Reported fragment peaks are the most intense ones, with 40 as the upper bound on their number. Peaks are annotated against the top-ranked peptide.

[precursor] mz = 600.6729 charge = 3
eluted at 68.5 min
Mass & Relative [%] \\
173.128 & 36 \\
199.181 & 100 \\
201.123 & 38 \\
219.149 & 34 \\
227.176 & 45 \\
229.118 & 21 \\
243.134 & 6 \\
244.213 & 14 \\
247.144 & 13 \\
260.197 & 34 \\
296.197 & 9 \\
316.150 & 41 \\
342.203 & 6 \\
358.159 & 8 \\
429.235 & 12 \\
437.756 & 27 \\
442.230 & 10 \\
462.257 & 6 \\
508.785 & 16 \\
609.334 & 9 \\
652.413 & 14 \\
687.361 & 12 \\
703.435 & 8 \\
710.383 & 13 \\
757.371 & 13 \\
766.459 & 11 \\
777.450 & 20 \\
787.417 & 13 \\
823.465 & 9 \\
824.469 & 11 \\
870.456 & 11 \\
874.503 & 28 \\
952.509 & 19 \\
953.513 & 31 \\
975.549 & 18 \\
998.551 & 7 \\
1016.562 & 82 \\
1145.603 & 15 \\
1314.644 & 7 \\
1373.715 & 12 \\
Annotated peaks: a2 at 199.181, y9 at 1016.562, b2 at 227.176, internal SID at 316.150, internal LS at 201.123, internal LS-CO at 173.128, y2 at 260.197, internal ID at 229.118, y9²⁺ at 508.785, y10 at 1145.603, y14²⁺ at 787.417, internal LSID at 429.235, y12 at 1373.715, y12²⁺ at 687.361, internal PTDK at 442.230, b3-H2O at 296.197, y6 at 703.435, internal DLE at 358.159, y9-H2O at 998.551, y4 at 462.257, internal IDL at 342.203, internal LE at 243.134
ID: ILSIDLEPTDKISDLK
Confidence: fairly confident, 90%
Other candidates: none found
Molecular formula: C80H138N18O28 | Precursor error: +2.3 ppm | Matched intensity: 64% | Backbone bonds with an ion: 7 of 15 | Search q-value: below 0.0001 | Protein: Ubiquitin-like, putative (EHI_103510, C4LVJ5) | Measured neutral mass: 1798.997 Da
Another precursor seems to contribute: FVELTTSVFR/2 at m/z 599.83, with b2 at 247.144, y5 at 609.334, y6 at 710.383, y7 at 823.465, y8 at 952.509

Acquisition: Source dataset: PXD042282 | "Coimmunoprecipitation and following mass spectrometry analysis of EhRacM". Sample source (organism): Entamoeba histolytica HM-1:IMSS. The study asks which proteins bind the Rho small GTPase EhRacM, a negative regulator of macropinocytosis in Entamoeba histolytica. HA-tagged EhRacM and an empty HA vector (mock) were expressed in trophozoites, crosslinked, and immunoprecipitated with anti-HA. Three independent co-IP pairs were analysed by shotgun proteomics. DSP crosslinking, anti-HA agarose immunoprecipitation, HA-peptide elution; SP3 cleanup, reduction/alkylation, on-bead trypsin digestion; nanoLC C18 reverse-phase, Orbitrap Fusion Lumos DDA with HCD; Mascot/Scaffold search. The sample was digested using trypsin. Source instrument: Orbitrap Fusion Lumos.